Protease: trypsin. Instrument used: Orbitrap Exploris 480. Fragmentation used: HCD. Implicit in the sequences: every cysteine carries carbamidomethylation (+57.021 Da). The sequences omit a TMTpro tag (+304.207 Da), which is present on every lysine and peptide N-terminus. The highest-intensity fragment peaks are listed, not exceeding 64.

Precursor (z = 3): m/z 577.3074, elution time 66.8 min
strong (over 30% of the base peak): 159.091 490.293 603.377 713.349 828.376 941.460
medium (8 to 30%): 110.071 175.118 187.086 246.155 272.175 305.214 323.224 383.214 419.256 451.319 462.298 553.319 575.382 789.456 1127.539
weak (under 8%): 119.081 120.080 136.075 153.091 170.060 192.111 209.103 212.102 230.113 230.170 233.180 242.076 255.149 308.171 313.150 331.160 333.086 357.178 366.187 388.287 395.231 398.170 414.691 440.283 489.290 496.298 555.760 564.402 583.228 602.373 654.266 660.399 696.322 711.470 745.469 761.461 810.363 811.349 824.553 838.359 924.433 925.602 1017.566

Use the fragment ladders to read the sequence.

In neutral form, the 3+ precursor at m/z 577.3074 has a mass of 1728.900 Da.

Take water plus a proton (19.018) as the start and read the y series from the C-terminus:
y1 175.118: +156.100 = R
y2 246.155: +71.037 = A
y3 383.214: +137.059 = H
y4 496.298: +113.084 = L/I
y5 553.319: +57.021 = G
y6 713.349: +160.030 = C(+57.02)
y7 828.376: +115.027 = D
y8 941.460: +113.084 = L/I
y9 1127.539: +186.079 = W
Beyond the last y ion, up to the whole peptide (MH+): 602.37 = residues not identified by this step

From the N-terminus, the b series, with one proton (1.007) as its origin:
b1 419.256: +418.249 = N with the terminal +304.21
b2 490.293: +71.037 = A
b3 603.377: +113.084 = L/I
b4 789.456: +186.079 = W
b6 1017.566: +228.110 = a gap, perhaps D + L/I, or E + V, or M + P

With a calculated mass of 1728.905 Da, NAIWIDCGIHAR is the matched peptide. Note that the steps do not separate L from I.

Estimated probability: 0.99
Labelled peaks:
110.071: immonium H
159.091: immonium W
175.118: y1
192.111: y3++
209.103: internal-HA
246.155: y2
305.214: cleaved tag
308.171: internal-GIH
333.086: internal-DCG
357.178: y6++
366.187: y3-NH3
383.214: y3
414.691: y7++
419.256: b1
462.298: a2
490.293: b2
496.298: y4
553.319: y5
555.760: y9-NH3++
575.382: a3
603.377: b3
696.322: y6-NH3
713.349: y6
761.461: a4
789.456: b4
810.363: y7-H2O
811.349: y7-NH3
828.376: y7
924.433: y8-NH3
941.460: y8
1017.566: b6
1127.539: y9